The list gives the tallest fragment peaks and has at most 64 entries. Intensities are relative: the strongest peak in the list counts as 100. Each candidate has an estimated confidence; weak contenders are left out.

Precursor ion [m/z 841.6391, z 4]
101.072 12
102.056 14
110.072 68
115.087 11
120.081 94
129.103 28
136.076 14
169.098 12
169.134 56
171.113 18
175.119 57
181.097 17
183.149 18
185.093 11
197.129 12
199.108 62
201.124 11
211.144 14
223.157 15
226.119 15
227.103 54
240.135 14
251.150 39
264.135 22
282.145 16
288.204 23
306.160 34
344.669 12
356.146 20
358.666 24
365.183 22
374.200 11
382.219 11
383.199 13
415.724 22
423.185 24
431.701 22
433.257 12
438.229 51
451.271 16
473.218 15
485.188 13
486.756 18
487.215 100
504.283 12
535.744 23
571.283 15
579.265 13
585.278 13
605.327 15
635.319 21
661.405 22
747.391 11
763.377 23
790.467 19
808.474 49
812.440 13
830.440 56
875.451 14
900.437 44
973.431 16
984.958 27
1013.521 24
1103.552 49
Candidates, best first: {"GRS(ph)VVHEQPVPEPEEEENEVIHQSIEMR": "confident"}
Modified residues: phosphorylation on S3 | Chemical formula: C138H220N41O53PS | Error: +1.0 ppm | Intensity explained: 42%
Peaks accounted for: y1 at 175.119; y2 at 306.160; y5 at 635.319; y6 at 763.377; y7 at 900.437; y8 at 1013.521; y16^2 at 984.958; b5 at 579.265; b6^2 at 358.666; b7^2 at 423.185; b8 at 973.431; b8^2 at 487.215; b9^2 at 535.744; b10^2 at 585.278; b4-H3PO4 at 382.219; b7-H3PO4 at 747.391; b7-H3PO4^2 at 374.200; b8-H3PO4 at 875.451; b8-H3PO4^2 at 438.229; b9-H3PO4^2 at 486.756; EPE internal at 356.146; EPEE internal at 485.188; immonium Q at 101.072; immonium E at 102.056; immonium H at 110.072

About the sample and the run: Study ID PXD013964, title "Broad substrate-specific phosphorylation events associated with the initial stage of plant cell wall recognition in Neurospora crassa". The analysed material came from Neurospora crassa. The sample: strain: FGSC 2489; genotype: wild type; medium: Vogel's salts, pre-grown on 2% sucrose; treatment: D-galacturonic acid + L-rhamnose; dose: 1 mM each; time: 2 minute; extract: IMAC phosphopeptide enrichment. Proteolysis was carried out with trypsin. Data were collected on Q Exactive.